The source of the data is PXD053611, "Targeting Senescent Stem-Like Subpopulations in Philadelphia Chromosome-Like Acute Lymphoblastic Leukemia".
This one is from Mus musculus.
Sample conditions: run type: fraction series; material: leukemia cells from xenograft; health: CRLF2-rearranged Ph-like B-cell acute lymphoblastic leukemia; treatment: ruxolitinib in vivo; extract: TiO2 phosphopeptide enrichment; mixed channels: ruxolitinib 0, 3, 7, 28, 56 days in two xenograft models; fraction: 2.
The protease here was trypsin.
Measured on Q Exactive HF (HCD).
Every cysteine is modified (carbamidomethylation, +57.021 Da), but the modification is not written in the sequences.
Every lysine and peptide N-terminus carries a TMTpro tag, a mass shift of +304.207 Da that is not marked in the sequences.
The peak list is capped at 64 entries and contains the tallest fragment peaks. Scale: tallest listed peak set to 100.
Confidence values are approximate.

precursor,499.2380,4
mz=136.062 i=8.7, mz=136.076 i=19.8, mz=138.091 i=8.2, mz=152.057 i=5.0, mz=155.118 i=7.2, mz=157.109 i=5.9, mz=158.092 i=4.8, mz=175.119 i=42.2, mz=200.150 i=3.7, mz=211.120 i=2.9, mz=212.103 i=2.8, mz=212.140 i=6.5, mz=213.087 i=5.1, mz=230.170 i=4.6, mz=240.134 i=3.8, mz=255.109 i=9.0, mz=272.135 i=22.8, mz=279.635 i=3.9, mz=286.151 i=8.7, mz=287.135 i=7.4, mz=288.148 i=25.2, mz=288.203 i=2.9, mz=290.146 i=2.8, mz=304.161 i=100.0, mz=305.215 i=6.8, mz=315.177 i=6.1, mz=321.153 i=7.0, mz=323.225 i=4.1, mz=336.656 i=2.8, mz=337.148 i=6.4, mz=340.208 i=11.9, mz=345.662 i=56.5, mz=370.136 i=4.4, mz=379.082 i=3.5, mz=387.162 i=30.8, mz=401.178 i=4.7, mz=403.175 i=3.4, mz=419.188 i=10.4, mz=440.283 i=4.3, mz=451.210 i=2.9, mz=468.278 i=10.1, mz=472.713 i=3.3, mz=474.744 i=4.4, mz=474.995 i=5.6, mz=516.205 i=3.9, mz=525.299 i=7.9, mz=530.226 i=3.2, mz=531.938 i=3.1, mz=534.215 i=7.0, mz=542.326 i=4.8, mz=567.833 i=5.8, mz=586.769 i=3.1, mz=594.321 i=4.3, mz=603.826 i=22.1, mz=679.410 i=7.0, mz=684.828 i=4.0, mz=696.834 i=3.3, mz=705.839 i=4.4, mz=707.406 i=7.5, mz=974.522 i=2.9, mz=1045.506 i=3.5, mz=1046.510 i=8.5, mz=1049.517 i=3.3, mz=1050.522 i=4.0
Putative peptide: YGS[Phospho]IIDRDDRDER
Conf.: 0.99
Monoisotopic mass: 1992.9227 Da
Backbone bonds with an ion: 9 of 12
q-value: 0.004
Measured neutral mass: 1992.923 Da
Fragment annotation:
mz,ion
136.076,immonium Y
157.109,y1-H2O
158.092,y1-NH3
175.119,y1
272.135,internal-DR
279.635,y4-NH3²⁺
286.151,y2-H2O
287.135,y2-NH3
288.148,y4²⁺
304.161,y2
305.215,whole tag
321.153,y7³⁺
336.656,y5-H2O²⁺
337.148,y5-NH3²⁺
345.662,y5²⁺
387.162,internal-DRD
401.178,y3-H2O
403.175,y6²⁺
419.188,y3
440.283,a1
468.278,b1
472.713,y7-NH3²⁺
474.744,p-H3PO4⁴⁺
474.995,p-H3PO4⁴⁺ M+1
516.205,internal-DRDE
525.299,b2
530.226,y8-NH3²⁺
586.769,y9-NH3²⁺
594.321,b3-H3PO4
603.826,b8-H3PO4²⁺
707.406,b4-H3PO4